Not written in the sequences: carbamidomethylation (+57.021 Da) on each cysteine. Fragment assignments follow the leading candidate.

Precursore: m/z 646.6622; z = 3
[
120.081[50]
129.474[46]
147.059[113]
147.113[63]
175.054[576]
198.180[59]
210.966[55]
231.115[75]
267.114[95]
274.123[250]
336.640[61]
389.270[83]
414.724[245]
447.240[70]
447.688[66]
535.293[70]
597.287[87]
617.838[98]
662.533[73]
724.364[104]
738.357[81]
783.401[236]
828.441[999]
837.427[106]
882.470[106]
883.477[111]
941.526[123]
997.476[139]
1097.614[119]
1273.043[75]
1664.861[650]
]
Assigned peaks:
- 147.113: y1
- 447.240: y3
- 828.441: y7
- 414.724: y7^2
- 941.526: y8
- 1097.614: y10
- 617.838: y11^2
- 783.401: y14^2
- 1664.861: y15
- 882.470: y16^2
- 175.054: b1
- 274.123: b2
- 997.476: b9
- 147.059: a1
Hits:
  (carb)-MVVAMEHGVIPGNLHYK | strong
Modifications: carbamylation on the N-terminus | Molecular formula: C86H136N24O23S2 | Intensity explained: 74% | Bond coverage: 9 of 16 | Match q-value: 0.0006 | Measured neutral mass: 1936.965 Da | Residues the ladder does not order: A4-E6, G8-V9, P11-L14, H15-Y16

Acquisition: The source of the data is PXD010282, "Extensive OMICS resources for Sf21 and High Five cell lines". Species in the dataset: Spodoptera frugiperda and Trichoplusia ni. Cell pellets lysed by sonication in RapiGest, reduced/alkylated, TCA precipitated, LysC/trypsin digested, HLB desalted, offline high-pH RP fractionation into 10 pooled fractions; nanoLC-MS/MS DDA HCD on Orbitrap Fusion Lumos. Sample conditions: strain: High Five; material: cells; extract: tryptic peptides, high pH reversed-phase prefractionated; method: MaxQuant Andromeda peak list, HCD FTMS. Proteolysis: trypsin. Charge deconvolution was applied to those fragments whose charge was readable.